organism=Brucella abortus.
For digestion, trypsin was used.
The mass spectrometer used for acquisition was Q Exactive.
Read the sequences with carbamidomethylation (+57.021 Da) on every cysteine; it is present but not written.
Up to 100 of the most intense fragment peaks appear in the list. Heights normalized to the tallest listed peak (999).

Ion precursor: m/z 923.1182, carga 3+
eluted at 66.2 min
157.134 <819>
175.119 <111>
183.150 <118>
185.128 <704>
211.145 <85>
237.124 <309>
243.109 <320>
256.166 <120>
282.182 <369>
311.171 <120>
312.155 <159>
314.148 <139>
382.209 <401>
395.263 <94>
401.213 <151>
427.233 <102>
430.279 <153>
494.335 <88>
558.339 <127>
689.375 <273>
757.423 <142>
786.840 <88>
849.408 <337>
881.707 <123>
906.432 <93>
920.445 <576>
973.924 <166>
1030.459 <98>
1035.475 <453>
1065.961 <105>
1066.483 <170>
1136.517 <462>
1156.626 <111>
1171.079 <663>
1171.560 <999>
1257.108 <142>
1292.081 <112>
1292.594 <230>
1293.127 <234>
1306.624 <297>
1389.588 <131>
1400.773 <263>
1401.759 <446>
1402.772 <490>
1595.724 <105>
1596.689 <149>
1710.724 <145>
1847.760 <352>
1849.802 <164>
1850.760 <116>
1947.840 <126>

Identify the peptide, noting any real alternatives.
{"ALAGNPLAIVHDCEGLTDACMQAIAR": "99%"}

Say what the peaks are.
157.134,a2
175.119,y1
183.150,PL-CO internal
185.128,b2
211.145,PL internal
243.109,AGN internal
256.166,b3
282.182,PLA internal
382.209,GNPL internal
395.263,PLAI internal
427.233,b5
430.279,y4
494.335,PLAIV internal
558.339,y5
689.375,y6
849.408,y7
920.445,y8
973.924,y17++
1030.459,y18++
1035.475,y9
1136.517,y10
1306.624,y12
1595.724,y14
1710.724,y15
1847.760,y16

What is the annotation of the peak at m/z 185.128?
m/z 185.128 is labelled b2, which refers to the first 2 residues (AL), charge 1+.

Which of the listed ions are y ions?
y1, y4, y5, y6, y7, y8, y9, y10, y12, y14, y15, y16, y17 and y18.

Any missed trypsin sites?
No missed sites.

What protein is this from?
Phenazine biosynthesis protein, PhzF family (BruAb1_1370, Q57CD3), residues 21 to 46.